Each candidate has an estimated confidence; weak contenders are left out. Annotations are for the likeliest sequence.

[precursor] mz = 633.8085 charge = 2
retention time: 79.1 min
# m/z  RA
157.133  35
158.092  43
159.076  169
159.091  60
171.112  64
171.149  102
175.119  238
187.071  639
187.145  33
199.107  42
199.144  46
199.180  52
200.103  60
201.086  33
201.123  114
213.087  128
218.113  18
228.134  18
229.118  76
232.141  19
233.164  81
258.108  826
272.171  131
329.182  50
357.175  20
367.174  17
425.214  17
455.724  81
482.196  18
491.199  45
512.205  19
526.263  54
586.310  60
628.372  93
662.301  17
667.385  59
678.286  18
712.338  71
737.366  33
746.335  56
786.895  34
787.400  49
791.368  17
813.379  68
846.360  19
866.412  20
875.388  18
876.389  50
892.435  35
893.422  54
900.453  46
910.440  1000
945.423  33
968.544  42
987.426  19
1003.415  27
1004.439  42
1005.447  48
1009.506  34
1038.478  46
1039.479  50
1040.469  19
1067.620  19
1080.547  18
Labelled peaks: y1 +R = 175.119, y3 +YS = 425.214, y4 +T = 526.263, y5 +W = 712.338, y7 +PT = 910.440, y7^2+ = 455.724, y8 +V = 1009.506, y9 +A = 1080.547, b2 +DA = 187.071, b3 +A = 258.108, b4 +V = 357.175, y1-NH3 = 158.092, y7-H2O = 892.435, a2 = 159.076, a4 = 329.182, int(AV) = 171.112, int(PT) = 199.107, imm. W = 159.091
Plausible peptides:
  DAAVPTWTYSR (prob. 99%)
Modifications: none
Mass error: -1.3 ppm
Cleavages seen: 7 of 10
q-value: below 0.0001
Species: Ruegeria pomeroyi
Neutral mass: 1265.602 Da

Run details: The study covers Alteromonas macleodii and Ruegeria pomeroyi DSS-3. Experimental condition: strain: DSS-3; material: cells; medium: acetate. Digestion: trypsin. MS instrument: Orbitrap Fusion.